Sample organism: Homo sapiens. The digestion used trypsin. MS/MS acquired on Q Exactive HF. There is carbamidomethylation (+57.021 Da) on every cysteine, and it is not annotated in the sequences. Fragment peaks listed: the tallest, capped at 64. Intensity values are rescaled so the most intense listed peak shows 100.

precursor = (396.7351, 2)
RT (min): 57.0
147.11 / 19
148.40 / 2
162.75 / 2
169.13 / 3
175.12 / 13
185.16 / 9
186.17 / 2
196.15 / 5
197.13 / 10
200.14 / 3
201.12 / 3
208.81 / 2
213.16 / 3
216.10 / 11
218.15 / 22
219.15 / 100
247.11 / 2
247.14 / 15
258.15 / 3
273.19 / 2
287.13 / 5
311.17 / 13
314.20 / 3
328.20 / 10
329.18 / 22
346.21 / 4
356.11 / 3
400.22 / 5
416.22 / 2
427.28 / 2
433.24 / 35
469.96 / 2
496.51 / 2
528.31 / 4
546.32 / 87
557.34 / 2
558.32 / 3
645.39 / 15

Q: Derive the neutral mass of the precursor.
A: M = (m/z − 1.00728) × 2 = 791.456 Da.

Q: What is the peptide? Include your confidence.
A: FVLSQAK, 0.99

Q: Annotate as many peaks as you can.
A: 219.15 -> a2; 546.32 -> y5; 433.24 -> y4; 329.18 -> y3-NH3; 218.15 -> y2; 147.11 -> y1; 645.39 -> y6; 247.14 -> b2; 216.10 -> int SQ; 328.20 -> y3-H2O; 185.16 -> int VL-CO; 287.13 -> int SQA; 346.21 -> y3; 528.31 -> y5-H2O; 201.12 -> y2-NH3; 314.20 -> y6-H2O²⁺; 200.14 -> y2-H2O; 213.16 -> int VL; 416.22 -> y4-NH3; 186.17 -> int VL-CO iso1

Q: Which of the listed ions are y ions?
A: y1, y2, y3, y4, y5 and y6.

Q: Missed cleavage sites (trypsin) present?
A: Zero missed sites.

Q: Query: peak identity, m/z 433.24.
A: m/z 433.24 is labelled y4, which refers to the last 4 residues (SQAK), charge 1+.